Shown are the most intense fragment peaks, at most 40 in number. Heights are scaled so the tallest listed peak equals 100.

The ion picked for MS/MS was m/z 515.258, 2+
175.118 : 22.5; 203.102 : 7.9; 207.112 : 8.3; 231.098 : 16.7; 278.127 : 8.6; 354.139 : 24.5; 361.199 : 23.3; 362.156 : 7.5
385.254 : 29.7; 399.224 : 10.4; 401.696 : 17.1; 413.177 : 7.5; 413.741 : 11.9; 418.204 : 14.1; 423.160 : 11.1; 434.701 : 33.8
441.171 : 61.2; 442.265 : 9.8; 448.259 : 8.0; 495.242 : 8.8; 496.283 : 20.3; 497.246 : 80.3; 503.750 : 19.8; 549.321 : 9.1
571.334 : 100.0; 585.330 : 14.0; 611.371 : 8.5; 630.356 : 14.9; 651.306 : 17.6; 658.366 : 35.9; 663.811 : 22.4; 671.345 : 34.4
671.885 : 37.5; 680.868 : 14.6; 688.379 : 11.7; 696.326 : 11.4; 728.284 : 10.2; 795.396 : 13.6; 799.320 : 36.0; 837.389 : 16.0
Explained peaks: 175.118 = y1, 361.199 = y2, 571.334 = y4, 658.366 = y5, 354.139 = b3-H2O, 441.171 = b4-H2O, 651.306 = b6-H2O, 837.389 = b7-H2O
Proposed peptide: ENQSPLWR - 98%
PTMs: none
Chemical formula: C45H68N14O14
Theoretical neutral mass: 1028.5039 Da
Bond coverage: 4 of 7
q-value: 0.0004
Precursor neutral mass: 1028.501 Da
Order taken from the database: E1-Q3, P5-L6

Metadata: Digest: trypsin. For these measurements the instrument was LTQ Orbitrap Velos and fragmentation was done by CID.